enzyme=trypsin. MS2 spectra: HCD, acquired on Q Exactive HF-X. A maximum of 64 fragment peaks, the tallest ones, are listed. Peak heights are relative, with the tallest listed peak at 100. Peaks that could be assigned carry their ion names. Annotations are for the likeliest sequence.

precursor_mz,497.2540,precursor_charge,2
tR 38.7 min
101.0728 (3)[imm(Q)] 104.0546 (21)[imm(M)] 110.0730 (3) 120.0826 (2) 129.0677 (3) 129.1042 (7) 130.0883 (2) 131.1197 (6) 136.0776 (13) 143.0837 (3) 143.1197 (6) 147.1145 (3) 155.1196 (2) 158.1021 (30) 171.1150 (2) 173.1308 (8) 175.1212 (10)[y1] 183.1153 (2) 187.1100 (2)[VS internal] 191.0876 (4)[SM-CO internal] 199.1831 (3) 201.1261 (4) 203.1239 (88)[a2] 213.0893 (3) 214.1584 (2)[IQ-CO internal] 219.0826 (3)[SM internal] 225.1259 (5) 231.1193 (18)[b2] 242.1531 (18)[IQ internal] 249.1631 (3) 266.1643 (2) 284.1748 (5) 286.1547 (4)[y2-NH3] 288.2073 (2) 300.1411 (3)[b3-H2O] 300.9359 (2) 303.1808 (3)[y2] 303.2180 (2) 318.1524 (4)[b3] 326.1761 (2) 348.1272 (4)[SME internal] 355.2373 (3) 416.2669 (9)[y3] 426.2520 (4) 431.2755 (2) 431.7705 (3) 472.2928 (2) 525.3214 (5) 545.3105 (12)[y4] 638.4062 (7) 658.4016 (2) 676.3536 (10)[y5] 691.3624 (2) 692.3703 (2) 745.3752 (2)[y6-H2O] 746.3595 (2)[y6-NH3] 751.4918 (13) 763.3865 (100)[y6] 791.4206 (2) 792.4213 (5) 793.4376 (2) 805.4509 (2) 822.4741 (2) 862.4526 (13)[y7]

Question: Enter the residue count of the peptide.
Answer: Peptide length = 8 residues.

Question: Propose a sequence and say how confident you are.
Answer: MVSMEIQR
Confidence: 99%

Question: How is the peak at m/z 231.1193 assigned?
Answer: m/z 231.1193: b2, the first 2 residues (MV), charge 1+.

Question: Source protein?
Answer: Uncharacterized protein (C122C_1299, A0ABP2B4V9, Leuconostoc gasicomitatum), residues 65 to 72.